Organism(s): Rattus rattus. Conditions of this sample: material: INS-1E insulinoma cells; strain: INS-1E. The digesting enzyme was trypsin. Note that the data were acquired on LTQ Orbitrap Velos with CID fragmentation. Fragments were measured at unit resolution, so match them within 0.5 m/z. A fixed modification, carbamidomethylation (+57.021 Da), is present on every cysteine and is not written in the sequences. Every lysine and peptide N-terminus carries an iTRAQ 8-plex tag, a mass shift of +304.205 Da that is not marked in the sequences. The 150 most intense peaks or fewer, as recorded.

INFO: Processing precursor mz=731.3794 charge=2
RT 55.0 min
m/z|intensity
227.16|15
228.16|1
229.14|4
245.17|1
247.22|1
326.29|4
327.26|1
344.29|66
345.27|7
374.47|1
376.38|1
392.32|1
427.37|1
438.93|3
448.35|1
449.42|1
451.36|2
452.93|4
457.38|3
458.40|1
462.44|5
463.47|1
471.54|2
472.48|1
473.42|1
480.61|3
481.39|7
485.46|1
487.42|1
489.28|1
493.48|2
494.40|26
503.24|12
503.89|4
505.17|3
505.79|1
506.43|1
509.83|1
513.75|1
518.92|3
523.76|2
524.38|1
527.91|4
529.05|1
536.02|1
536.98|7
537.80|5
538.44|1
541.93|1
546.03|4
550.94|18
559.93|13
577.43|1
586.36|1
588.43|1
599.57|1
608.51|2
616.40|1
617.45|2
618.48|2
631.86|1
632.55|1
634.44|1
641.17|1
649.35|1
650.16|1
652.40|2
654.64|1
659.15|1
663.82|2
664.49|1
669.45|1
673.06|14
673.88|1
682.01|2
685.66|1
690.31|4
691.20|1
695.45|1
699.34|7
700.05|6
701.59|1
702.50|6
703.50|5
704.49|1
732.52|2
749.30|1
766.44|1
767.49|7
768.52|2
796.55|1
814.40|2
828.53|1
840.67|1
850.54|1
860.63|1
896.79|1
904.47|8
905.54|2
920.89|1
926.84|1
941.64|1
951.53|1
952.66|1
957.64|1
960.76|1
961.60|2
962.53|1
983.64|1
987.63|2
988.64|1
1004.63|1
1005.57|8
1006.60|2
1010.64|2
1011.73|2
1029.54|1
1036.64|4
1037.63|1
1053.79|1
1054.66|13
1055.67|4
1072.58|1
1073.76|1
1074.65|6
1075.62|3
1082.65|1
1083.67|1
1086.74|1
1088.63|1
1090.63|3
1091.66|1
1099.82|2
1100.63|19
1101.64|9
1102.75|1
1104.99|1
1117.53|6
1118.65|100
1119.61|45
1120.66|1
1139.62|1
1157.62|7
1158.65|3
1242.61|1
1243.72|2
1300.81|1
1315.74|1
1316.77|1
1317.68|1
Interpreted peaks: y(3) at 344.29 | y(4) at 457.38 | b(4) at 767.49 | b(5) at 904.47 | b(6) at 1005.57 | b(6)(2+) at 503.24 | b(7) at 1118.65 | b(7)(2+) at 559.93 | b(9)(2+) at 673.06 | y(2)-18 at 229.14 | y(3)-18 at 326.29 | b(6)-18 at 987.63 | b(6)-18(2+) at 494.40 | b(7)-18 at 1100.63 | b(7)-18(2+) at 550.94 | a(7) at 1090.63 | y(4) M+1 at 458.40 | b(4) M+1 at 768.52 | b(5) M+1 at 905.54 | b(6)-18 M+1 at 988.64 | b(6) M+1 at 1006.60 | b(7)-18 M+1 at 1101.64 | b(7) M+1 at 1119.61
Call: SLM(+15.99)DHTIPEV (confidence 99%)
Calculated mass: 1460.7488 Da
Precursor error: -3.1 ppm
Matched intensity: 59%
Bond coverage: 5 of 9
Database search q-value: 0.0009
Precursor neutral mass: 1460.744 Da